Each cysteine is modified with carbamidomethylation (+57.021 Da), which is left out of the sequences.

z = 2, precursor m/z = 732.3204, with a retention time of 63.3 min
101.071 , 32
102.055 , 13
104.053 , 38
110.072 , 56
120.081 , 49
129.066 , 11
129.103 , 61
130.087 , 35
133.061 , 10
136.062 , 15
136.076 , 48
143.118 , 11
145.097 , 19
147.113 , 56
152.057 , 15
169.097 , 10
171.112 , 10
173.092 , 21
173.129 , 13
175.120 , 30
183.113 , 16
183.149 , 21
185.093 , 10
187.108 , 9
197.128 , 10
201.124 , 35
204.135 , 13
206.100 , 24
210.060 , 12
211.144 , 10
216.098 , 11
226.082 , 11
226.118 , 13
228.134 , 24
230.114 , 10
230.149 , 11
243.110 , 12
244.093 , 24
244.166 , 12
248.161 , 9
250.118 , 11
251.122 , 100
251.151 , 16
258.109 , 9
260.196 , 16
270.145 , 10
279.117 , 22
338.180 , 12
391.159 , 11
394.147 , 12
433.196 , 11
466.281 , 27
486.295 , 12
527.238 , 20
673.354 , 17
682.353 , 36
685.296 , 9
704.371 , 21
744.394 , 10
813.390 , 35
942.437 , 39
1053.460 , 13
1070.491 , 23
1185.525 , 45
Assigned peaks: 147.113 (y1), 466.281 (y3), 682.353 (y5), 813.390 (y6), 942.437 (y7), 1070.491 (y8), 1185.525 (y9), 279.117 (b2), 394.147 (b3), 129.103 (y1-H2O), 130.087 (y1-NH3), 1053.460 (y8-NH3), 527.238 (y8-NH3 2+), 251.122 (a2), 216.098 (int DQ-CO), 230.114 (int QE-CO), 244.093 (int DQ), 258.109 (int QE), 391.159 (int FDQ), 101.071 (immonium Q), 102.055 (immonium E), 104.053 (immonium M), 120.081 (immonium F), 136.076 (immonium Y)
Potential peptides: {"MFDQEMSEYRK": "99%"}
Mods: none | Elemental formula: C62H94N16O21S2 | Mass error: +2.8 ppm | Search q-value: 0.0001 | Taxon: Caenorhabditis elegans

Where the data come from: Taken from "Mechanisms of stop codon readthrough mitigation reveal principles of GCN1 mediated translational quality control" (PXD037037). Organisms in this study: Caenorhabditis elegans and Homo sapiens. Proteins were cut into peptides with trypsin. Mass spectrometer Q Exactive HF, fragmentation HCD.